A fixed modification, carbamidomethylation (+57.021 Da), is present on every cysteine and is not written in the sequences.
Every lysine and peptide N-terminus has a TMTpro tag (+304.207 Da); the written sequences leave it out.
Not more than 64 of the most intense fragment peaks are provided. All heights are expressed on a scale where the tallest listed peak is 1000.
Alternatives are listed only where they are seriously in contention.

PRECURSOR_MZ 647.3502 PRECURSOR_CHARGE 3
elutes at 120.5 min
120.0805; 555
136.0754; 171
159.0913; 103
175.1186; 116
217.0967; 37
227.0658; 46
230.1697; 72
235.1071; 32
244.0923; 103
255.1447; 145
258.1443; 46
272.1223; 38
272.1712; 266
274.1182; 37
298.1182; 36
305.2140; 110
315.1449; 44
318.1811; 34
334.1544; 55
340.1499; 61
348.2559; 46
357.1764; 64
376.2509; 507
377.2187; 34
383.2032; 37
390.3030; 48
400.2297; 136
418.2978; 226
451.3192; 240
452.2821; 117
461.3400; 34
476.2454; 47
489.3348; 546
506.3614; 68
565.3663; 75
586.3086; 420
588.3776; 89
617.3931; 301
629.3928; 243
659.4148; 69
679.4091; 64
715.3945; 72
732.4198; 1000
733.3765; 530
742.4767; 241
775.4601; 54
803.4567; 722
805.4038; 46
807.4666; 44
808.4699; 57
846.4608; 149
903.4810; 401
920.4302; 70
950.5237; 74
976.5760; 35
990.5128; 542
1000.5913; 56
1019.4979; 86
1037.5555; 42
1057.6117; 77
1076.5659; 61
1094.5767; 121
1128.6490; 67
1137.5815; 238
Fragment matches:
  175.1186 y1 +R
  272.1712 y2 +P
  400.2297 y3 +Q
  586.3086 y4 +W
  733.3765 y5 +F
  846.4608 y6 +L
  903.4810 y7 +G
  990.5128 y8 +S
  1137.5815 y9 +F
  376.2509 b1 +A
  489.3348 b2 +L
  617.3931 b3 +Q
  732.4198 b4 +D
  803.4567 b5 +A
  950.5237 b6 +F
  1037.5555 b7 +S
  1094.5767 b8 +G
  255.1447 y2-NH3
  383.2032 y3-NH3
  715.3945 b4-NH3
  1076.5659 b8-H2O
  348.2559 a1
  461.3400 a2
  775.4601 a5
  217.0967 int(FS-H2O)
  235.1071 int(FS)
  244.0923 int(QD)
  258.1443 int(SGL)
  315.1449 int(WQ)
  318.1811 int(GLF)
  334.1544 int(FW)
  357.1764 int(LQD)
  120.0805 imm F
  159.0913 imm W
  305.2140 whole tag
Rank 1: ALQDAFSGLFWQPR
ID confidence: almost certain
Theoretical neutral mass: 1939.0277 Da
Precursor error: +0.6 ppm
Bond coverage: 13 of 13
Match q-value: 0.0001
Source protein: CDK-activating kinase assembly factor MAT1 (Mnat1, P51949)
Location: 296-309
Neutral mass: 1939.029 Da
Order not shown by the fragments: none
Likely interfering peptide: IPNIYAIGDVVAGPMLAHK, charge 4, m/z 647.63; its peaks: y1 451.3192, y2 588.3776, b3 629.3928, y3 659.4148, b4 742.4767, b6 976.5760, y6 1000.5913, y7 1057.6117, y8 1128.6490

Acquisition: The specimen is from Mus musculus. Sample details: material: chondrocytes; extract: total protein (unenriched); fraction: 10. Enzymatic digestion was performed using trypsin. The experiment used Orbitrap Fusion Lumos as its mass spectrometer.